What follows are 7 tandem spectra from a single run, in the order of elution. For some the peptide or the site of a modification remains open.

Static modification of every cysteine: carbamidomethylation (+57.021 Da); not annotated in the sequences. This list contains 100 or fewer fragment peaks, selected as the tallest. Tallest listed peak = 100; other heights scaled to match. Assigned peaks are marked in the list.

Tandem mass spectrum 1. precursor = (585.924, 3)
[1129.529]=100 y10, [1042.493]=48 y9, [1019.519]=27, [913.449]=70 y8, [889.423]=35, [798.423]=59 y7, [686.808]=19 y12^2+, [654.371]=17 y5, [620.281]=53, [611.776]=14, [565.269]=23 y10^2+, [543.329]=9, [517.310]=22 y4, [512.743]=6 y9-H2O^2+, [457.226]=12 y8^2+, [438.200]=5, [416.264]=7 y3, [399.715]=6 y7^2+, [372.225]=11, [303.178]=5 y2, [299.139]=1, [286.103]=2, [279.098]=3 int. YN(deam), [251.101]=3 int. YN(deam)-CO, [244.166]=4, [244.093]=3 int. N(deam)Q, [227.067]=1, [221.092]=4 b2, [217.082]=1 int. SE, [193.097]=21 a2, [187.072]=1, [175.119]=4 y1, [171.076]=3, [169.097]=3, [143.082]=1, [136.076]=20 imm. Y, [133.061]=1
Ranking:
  GYYN(deam)QSEDGSHTLQR (prob. 65%)
  GYYNQ(deam)SEDGSHTLQR (prob. 25%)
Species: Homo sapiens

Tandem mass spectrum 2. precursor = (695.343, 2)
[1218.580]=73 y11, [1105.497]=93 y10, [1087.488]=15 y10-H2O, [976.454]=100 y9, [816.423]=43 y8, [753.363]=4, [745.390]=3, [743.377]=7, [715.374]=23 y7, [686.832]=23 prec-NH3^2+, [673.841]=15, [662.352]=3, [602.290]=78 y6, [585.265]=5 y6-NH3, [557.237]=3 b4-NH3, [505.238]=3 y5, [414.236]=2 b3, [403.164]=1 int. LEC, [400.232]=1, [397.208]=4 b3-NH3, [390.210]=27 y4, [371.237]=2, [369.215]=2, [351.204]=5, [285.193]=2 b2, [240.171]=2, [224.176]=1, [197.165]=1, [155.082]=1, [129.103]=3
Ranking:
  (carb)-KLECTLPDGTGR (prob. 90%)
Explained intensity: 91%; Bond coverage: 8 of 11; Species: Homo sapiens

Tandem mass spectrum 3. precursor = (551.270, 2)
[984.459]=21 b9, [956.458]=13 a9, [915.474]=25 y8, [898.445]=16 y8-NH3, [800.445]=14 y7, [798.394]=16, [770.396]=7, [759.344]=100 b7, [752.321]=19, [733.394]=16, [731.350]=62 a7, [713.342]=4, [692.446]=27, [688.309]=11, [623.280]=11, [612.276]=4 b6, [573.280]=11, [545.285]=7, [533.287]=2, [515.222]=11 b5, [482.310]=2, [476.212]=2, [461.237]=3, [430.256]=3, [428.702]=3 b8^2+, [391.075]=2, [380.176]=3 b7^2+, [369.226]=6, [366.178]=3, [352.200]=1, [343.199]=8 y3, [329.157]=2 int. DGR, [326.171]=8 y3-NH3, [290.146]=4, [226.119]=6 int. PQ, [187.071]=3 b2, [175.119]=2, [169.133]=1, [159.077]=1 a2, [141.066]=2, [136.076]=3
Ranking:
  ADDGRPFPQV (prob. 99%)
Explained intensity: 65%; Bond coverage: 7 of 9; Species: Homo sapiens

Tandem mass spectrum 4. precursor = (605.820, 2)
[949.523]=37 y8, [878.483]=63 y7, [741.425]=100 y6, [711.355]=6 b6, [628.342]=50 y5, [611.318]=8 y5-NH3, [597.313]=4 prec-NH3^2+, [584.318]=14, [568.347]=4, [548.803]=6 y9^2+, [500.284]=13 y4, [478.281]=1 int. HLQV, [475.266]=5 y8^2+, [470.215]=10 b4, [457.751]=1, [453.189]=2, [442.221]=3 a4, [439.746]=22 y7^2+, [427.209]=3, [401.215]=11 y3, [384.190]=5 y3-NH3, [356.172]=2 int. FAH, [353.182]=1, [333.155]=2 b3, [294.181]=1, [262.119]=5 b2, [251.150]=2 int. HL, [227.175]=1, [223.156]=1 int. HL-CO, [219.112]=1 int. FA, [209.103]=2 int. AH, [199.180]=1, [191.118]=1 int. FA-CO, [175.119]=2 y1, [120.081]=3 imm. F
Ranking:
  (carb)-AFAHLQVPER (prob. 80%)

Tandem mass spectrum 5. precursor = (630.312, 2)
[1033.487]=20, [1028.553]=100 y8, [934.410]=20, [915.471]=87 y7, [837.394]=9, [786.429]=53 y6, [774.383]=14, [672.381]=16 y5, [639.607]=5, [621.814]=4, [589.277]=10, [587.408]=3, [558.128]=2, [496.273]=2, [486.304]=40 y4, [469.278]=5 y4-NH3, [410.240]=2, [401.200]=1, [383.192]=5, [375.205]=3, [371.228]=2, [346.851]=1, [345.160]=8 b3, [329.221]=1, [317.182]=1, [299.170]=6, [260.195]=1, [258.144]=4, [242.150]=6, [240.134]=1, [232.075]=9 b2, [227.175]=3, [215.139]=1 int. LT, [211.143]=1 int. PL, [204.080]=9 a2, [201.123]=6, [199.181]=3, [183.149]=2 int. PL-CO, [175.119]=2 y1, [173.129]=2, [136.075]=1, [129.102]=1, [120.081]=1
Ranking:
  CALENWPLTR (prob. 99%)
Explained intensity: 70%; Bond coverage: 6 of 9; Species: Homo sapiens

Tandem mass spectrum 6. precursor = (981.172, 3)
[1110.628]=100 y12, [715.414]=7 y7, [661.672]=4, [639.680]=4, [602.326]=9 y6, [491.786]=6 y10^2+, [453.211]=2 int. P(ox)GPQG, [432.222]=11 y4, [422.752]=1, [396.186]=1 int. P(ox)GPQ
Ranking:
  GPSGEAGTAGPP(ox)GTP(ox)GPQGLLGAPGILGLP(ox)GSR (prob. 25%)

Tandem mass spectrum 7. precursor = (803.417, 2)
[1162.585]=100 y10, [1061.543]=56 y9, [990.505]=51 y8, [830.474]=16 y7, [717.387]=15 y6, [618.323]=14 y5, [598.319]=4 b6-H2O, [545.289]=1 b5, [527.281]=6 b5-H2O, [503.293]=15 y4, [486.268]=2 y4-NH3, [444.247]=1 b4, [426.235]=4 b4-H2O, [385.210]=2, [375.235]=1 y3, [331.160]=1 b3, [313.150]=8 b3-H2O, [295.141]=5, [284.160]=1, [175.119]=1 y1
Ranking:
  (carb)-VTSLTACLVDQSLR (prob. 85%)
Explained intensity: 98%; Bond coverage: 10 of 13; Species: Homo sapiens

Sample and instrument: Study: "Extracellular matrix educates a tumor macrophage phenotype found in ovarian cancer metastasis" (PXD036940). Organism of origin: Homo sapiens. Experimental condition: clinical group: ovarian cancer metastasis; extract: ECM enrichment, urea solubilization, trypsin digest. Digestion: trypsin. The data come from Q Exactive.